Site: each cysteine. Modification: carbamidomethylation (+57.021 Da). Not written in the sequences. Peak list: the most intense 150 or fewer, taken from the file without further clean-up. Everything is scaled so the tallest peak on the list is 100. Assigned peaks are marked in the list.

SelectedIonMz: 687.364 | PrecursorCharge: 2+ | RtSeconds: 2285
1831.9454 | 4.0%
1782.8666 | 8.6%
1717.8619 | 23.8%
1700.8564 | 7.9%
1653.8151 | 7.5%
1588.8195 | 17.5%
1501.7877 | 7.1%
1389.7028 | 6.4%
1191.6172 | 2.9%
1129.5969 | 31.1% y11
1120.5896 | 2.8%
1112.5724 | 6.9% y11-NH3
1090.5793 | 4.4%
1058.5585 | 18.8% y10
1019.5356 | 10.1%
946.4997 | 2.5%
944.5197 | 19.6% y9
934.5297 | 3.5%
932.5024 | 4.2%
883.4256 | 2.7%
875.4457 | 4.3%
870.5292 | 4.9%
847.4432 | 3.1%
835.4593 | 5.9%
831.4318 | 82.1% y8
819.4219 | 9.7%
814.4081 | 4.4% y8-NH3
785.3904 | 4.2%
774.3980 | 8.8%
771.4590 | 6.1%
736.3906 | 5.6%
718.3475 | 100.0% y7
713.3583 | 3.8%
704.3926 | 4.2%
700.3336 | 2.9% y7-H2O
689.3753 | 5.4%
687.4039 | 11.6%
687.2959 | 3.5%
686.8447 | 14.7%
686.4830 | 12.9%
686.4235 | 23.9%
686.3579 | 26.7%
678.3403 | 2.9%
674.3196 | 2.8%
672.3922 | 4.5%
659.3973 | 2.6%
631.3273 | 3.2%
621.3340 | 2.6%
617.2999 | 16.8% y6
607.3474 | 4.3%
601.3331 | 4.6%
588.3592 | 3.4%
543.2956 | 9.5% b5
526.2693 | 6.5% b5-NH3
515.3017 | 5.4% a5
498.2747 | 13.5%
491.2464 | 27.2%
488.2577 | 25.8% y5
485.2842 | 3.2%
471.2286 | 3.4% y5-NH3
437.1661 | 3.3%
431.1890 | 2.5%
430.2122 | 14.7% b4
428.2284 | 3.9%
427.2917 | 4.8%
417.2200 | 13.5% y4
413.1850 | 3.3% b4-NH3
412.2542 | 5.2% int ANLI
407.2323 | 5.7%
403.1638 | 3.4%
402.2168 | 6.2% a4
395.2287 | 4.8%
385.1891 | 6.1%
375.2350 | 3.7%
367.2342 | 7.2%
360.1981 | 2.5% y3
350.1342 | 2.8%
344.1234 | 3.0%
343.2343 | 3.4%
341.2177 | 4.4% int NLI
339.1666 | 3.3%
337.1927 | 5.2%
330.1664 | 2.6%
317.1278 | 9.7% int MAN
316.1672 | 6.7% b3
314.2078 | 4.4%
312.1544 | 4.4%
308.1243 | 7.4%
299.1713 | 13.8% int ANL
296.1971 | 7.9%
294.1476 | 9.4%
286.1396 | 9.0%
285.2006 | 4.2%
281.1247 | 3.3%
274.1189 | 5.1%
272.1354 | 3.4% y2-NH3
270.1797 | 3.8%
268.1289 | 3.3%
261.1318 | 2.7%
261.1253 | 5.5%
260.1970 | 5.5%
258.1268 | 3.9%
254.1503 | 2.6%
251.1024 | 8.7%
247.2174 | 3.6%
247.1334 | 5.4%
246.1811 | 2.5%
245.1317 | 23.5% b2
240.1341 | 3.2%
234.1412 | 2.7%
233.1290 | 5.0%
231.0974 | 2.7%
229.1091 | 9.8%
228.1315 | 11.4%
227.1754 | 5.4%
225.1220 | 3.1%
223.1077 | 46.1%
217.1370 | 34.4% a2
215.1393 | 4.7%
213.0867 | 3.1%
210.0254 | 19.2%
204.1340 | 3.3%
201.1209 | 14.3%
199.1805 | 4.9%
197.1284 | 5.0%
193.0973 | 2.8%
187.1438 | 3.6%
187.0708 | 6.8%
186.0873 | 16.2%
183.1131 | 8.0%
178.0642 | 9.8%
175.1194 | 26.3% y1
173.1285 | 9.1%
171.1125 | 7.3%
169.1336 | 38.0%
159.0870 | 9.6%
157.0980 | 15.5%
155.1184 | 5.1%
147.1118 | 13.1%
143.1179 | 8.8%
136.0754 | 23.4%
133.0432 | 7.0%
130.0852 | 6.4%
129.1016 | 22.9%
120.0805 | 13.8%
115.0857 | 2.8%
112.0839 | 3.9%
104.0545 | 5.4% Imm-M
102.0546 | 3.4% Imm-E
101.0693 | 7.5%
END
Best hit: LMANLITEAGANR
Probability correct: 99%
Molecular formula: C57H100N18O19S
Calculated mass: 1372.7133 Da
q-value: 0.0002
Residues whose order the peaks leave open: L1-M2, A11-N12
Probable co-eluting peptide: SPTASIDTLDSLR (2+, m/z 688.36): b3 286.1396, y3 375.2350, y6 704.3926, y7 819.4219, y8 932.5024, y9 1019.5356, y10 1090.5793, y11 1191.6172

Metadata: Sample conditions: organism: Physcomitrella patens. Digest: trypsin. The peptides were measured on Q Exactive.